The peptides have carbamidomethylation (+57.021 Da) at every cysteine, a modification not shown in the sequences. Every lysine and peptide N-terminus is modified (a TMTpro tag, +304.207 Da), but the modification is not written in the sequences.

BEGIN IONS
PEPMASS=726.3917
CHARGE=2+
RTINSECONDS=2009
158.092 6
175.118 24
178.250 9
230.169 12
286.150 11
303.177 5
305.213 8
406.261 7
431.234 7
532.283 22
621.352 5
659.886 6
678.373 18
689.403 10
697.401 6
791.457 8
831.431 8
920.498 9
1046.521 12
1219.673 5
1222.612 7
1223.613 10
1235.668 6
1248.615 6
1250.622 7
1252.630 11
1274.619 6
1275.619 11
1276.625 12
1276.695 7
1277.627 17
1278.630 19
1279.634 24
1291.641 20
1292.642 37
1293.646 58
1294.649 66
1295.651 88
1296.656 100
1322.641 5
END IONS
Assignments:
* 175.12 = y1
* 532.28 = y4
* 678.37 = b4
* 1046.52 = y9
* 286.15 = y2-NH3
* 920.50 = b6
* 831.43 = y7
* 791.46 = b5
* 305.21 = whole tag
* 406.26 = b1
* 431.23 = y3
* 158.09 = y1-NH3
* 303.18 = y2
* 621.35 = b3
Peptide: TSQGLETQQR - confident
Calculated monoisotopic mass: 1450.7701 Da
Mass error: -0.8 ppm
Share of listed intensity explained: 21%
Backbone bonds with an ion: 8 of 9
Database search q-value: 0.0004
Species: Bos taurus
Order taken from the database: S2-Q3

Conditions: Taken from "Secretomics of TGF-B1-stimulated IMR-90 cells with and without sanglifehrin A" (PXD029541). Source organism: Homo sapiens. The study asks whether the natural product sanglifehrin A, which targets the collagen chaperone cyclophilin B, reduces collagen secretion by activated myofibroblasts. The secreted proteins of TGF-beta1-stimulated IMR-90 lung fibroblasts, with and without sanglifehrin A, were profiled by TMT-labelled quantitative proteomics. Each run holds a fraction of one multiplexed pool. Recorded for this sample: strain: IMR-90; material: lung fibroblast culture supernatant (secretome); method: TMT multiplexed, Orbitrap Fusion Lumos; extract: tryptic peptides. The peptides result from digestion with trypsin.